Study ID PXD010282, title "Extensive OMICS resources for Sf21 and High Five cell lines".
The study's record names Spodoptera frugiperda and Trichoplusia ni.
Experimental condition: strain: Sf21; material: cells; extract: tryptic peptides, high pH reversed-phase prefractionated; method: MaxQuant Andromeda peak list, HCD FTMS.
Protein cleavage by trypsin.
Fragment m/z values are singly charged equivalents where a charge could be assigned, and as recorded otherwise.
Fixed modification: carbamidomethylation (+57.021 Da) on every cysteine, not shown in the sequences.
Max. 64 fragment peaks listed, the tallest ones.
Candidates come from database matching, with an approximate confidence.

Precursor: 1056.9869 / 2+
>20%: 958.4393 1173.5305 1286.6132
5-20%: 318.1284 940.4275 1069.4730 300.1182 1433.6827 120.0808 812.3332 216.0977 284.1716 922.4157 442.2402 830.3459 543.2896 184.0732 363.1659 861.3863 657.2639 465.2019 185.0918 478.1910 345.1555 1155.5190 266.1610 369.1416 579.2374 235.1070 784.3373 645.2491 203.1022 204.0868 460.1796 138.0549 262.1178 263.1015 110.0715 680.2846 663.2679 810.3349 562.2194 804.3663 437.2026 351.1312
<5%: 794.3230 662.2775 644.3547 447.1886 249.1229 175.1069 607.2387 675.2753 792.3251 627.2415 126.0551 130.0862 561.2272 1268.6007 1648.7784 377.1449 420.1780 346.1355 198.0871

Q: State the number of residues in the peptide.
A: 19 residues long.

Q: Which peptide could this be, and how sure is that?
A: TTDFNTFLSQPGCTTGTHK (confidence 0.99)

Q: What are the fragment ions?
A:
- H immonium, 110.07
- F immonium, 120.08
- y1-NH3, 130.09
- a2, 175.11
- b2-H2O, 185.09
- NT-H2O internal, 198.09
- b2, 203.10
- NT internal, 216.10
- DF-CO internal, 235.11
- TF internal, 249.12
- FN internal, 262.12
- DF internal, 263.10
- y2-H2O, 266.16
- y2, 284.17
- b3-H2O, 300.12
- b3, 318.13
- FNT-H2O internal, 345.16
- FNT internal, 363.17
- DFN internal, 377.14
- a4, 437.20
- y4, 442.24
- b4-H2O, 447.19
- b4, 465.20
- TDFN internal, 478.19
- y5, 543.29
- b5-H2O, 561.23
- b5-NH3, 562.22
- b5, 579.24
- b6-H2O, 662.28
- b6-NH3, 663.27
- b6, 680.28
- y7, 804.37
- b7-NH3, 810.33
- y8, 861.39
- y9, 958.44
- y10-NH3, 1069.47
- b10, 1155.52
- y11, 1173.53
- y12-H2O, 1268.60
- y12, 1286.61
- y13, 1433.68
- y15, 1648.78

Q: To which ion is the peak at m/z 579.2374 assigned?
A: m/z 579.2374 is identified as b5, representing the first 5 residues (TTDFN), charge 1+.

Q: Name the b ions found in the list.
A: b2, b3, b4, b5, b6 and b10.

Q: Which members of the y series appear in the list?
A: y2, y4, y5, y7, y8, y9, y11, y12, y13 and y15.

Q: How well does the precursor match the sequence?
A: Theoretical m/z 1056.9864; mass error +0.5 ppm.